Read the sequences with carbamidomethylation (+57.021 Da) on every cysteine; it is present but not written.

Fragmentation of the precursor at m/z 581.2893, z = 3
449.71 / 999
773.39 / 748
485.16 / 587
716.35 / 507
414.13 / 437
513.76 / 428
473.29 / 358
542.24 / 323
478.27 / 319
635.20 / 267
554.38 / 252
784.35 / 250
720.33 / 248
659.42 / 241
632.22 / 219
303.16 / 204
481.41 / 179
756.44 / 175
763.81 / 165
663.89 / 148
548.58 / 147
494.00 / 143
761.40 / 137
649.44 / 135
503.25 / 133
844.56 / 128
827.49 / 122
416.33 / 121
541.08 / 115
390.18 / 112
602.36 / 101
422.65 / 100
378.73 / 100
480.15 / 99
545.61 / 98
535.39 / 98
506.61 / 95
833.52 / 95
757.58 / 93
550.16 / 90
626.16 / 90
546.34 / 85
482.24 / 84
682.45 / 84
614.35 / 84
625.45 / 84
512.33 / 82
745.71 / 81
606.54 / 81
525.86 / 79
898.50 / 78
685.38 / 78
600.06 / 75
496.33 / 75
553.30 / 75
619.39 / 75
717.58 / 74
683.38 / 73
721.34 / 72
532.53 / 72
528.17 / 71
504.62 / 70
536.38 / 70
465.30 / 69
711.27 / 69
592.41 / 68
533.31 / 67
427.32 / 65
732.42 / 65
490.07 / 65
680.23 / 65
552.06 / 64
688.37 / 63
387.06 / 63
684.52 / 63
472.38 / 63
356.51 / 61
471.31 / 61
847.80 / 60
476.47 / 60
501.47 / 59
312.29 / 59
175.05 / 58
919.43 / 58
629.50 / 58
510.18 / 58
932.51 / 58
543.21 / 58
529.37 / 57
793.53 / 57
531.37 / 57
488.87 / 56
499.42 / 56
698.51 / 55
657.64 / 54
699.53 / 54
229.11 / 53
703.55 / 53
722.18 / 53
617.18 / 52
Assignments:
175.05	y(1) +R
303.16	y(2) +Q
416.33	y(3) +L
473.29	y(4) +G
602.36	y(5) +E
659.42	y(6) +G
716.35	y(7) +G
773.39	y(8) +G
844.56	y(9) +A
422.65	y(9)^2+
494.00	y(11)^2+ +AA
614.35	b(6)
685.38	b(7) +A
756.44	b(8) +A
378.73	b(8)^2+
827.49	b(9) +A
414.13	b(9)^2+
449.71	b(10)^2+ +A
485.16	b(11)^2+ +A
513.76	b(12)^2+ +G
542.24	b(13)^2+ +G
635.20	b(15)^2+ +GE
663.89	b(16)^2+ +G
720.33	b(17)^2+ +L
784.35	b(18)^2+ +Q
757.58	b(8) isotope
Top candidate: DRAEAAAAAAAGGGEGLQR
P(correct): 99%
Next best: none close
Modifications: none
Formula: C69H116N26O27
Precursor mass error: -2.4 ppm

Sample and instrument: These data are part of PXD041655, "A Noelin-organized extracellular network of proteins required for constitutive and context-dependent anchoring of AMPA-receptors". The study's record names Mus musculus and Rattus norvegicus. The study asks how secreted Noelin (olfactomedin) proteins organize an extracellular network that anchors AMPA-type glutamate receptors. Solubilized brain membrane fractions from wild-type and Noelin knockout mice were affinity-purified with antibodies against Noelin-1, a His tag or the AMPA receptor subunits GluA1-4, and the co-purified proteins were identified by mass spectrometry. Conditions of this sample: method: Orbitrap Elite, nanoLC-MS/MS, CID top-10, positive; genotype: wild type; treatment: affinity purification with anti-GluA1-4 antibody mix. Protease for the digest: trypsin. Fragmentation | CID. Fragment m/z values are accurate only to about 0.5.